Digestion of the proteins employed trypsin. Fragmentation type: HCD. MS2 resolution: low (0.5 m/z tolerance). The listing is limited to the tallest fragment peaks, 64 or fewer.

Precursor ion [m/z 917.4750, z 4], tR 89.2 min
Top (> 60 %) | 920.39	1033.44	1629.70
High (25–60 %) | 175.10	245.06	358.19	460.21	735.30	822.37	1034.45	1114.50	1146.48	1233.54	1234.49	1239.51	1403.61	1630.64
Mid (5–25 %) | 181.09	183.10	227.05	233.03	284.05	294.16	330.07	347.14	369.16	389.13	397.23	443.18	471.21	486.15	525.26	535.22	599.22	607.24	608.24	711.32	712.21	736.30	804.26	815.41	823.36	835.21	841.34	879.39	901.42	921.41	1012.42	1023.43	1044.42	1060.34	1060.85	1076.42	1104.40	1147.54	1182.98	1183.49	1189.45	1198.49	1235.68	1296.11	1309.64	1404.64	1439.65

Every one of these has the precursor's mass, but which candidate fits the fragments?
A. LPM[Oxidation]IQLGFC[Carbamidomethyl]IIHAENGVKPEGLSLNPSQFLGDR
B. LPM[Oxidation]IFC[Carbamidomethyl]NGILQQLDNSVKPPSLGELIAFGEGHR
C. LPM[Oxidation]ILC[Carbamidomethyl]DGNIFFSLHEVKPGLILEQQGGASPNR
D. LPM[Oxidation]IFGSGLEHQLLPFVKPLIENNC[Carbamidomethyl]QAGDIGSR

The answer is LPM[Oxidation]IQLGFC[Carbamidomethyl]IIHAENGVKPEGLSLNPSQFLGDR, option A.

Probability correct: 95%
Annotation:
175.10 → y1+
183.10 → a2+
330.07 → a3+ or y3-NH3+
347.14 → y3+
358.19 → b3+
443.18 → y4-NH3+ or a4+
460.21 → y4+
471.21 → b4+
599.22 → b5+
607.24 → y5+
712.21 → b6+ or b19+++
735.30 → y6+
736.30 → y6+ iso1
804.26 → y7-H2O+
815.41 → y15++
822.37 → y7+
823.36 → y7+ iso1
841.34 → b23+++
879.39 → y16++
901.42 → y8-H2O+
920.39 → y17-H2O++ or y17-NH3++
1033.44 → y9+
1034.45 → y9+ iso1
1076.42 → b9+
1114.50 → y21++
1146.48 → y10+
1147.54 → y10+ iso1
1182.98 → y22++
1189.45 → b10+
1233.54 → y11+
1234.49 → y11+ iso1
1239.51 → y23++
1296.11 → y24++
1403.61 → y13+
1404.64 → y13+ iso1
1439.65 → b12+
1629.70 → y15+
1630.64 → y15+ iso1